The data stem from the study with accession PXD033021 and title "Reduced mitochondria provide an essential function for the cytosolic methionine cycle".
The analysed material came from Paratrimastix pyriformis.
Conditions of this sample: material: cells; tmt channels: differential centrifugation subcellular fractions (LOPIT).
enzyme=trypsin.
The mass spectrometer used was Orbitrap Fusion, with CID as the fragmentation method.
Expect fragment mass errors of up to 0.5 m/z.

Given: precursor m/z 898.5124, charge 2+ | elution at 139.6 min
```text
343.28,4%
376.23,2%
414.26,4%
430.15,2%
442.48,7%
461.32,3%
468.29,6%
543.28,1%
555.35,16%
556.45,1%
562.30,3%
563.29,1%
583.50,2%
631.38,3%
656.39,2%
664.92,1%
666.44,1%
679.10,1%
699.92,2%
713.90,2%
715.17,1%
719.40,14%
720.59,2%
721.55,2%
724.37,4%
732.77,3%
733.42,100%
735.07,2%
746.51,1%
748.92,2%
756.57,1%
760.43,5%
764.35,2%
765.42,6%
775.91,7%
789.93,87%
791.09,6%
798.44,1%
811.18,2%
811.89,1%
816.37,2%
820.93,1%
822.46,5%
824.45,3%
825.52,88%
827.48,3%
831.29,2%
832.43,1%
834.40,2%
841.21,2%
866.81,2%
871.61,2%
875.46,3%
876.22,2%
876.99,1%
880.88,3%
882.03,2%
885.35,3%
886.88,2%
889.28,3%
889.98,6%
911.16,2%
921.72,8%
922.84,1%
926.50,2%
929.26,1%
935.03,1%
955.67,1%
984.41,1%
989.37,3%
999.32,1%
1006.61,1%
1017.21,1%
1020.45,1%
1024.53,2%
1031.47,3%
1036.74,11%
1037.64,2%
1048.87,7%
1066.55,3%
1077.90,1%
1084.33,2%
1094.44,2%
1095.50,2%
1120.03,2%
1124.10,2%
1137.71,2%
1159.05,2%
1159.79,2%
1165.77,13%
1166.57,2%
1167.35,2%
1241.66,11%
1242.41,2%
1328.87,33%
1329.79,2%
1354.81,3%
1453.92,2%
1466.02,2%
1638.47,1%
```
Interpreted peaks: b11 2+ (733.42) | b13 2+ (825.52) | b12 2+ (789.93) | b10 (1328.87) | b3 (555.35) | b9 (1165.77) | b8 (1036.74) | y11 (1241.66) | b7 (921.72) | b2 (442.48) | y4 (468.29) | y6 (760.43) | b1 (343.28) | y5 (631.38) | y7 (875.46) | y12 (1354.81) | y9 (1031.47) | a9 (1137.71) | b11 (1466.02) | b8 isotope (1037.64) | b9 isotope (1166.57) | b10 isotope (1329.79) | b3 isotope (556.45) | b7 isotope (922.84)
Sequences that fit:
- (+229.16)-IVLPIGVDEYHIAQ - near certain
Formula: C81[13C]4H135N18[15N]O23
Theoretical neutral mass: 1795.0083 Da
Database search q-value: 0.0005
Organism: Paratrimastix pyriformis
Observed mass: 1795.010 Da
Cleavage: one end was not made by the enzyme
Order taken from the database: P4-I5, G6-V7